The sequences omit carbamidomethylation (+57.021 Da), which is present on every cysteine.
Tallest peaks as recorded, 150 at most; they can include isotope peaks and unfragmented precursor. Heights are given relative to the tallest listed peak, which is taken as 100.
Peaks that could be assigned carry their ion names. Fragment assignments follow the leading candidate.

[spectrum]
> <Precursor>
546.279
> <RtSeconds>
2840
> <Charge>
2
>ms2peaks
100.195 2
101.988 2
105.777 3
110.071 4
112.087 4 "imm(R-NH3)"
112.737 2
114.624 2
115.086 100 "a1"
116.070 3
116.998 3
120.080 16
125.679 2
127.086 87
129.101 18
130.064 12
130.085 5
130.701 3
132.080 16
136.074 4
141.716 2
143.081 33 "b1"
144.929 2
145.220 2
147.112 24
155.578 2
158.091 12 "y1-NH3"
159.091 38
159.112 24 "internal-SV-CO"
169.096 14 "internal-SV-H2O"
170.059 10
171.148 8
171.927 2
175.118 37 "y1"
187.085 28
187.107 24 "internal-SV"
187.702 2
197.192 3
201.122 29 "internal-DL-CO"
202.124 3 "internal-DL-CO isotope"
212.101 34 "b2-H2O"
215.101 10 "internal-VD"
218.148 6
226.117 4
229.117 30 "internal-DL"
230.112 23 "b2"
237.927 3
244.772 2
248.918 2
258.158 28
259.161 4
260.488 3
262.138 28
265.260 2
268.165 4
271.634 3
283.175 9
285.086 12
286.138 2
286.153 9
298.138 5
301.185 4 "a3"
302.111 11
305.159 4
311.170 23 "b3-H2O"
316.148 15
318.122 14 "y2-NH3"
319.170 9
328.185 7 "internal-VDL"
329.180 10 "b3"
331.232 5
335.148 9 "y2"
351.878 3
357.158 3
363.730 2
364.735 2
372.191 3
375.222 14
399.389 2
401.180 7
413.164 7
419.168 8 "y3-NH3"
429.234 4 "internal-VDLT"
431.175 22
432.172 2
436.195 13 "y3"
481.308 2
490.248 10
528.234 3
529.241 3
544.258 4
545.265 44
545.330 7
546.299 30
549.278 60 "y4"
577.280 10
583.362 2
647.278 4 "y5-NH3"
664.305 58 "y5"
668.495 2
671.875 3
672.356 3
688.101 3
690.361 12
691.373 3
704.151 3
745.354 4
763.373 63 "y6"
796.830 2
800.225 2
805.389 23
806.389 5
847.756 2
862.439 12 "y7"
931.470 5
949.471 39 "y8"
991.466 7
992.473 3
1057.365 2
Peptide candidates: {"(carb)-VSVVDLTCR": "99%"}
PTMs: carbamylation on the N-terminus; Formula: C44H78N14O16S; Theoretical neutral mass: 1090.5441 Da; Observed mass: 1090.543 Da

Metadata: Organism(s): Homo sapiens. Conditions of this sample: clinical group: histologically normal; time: adult; material: platelets; extract: basic reversed-phase peptide fractionation; method: basic reversed-phase fractionation, LTQ Orbitrap Velos; fraction: 09. Ions fragmented via HCD.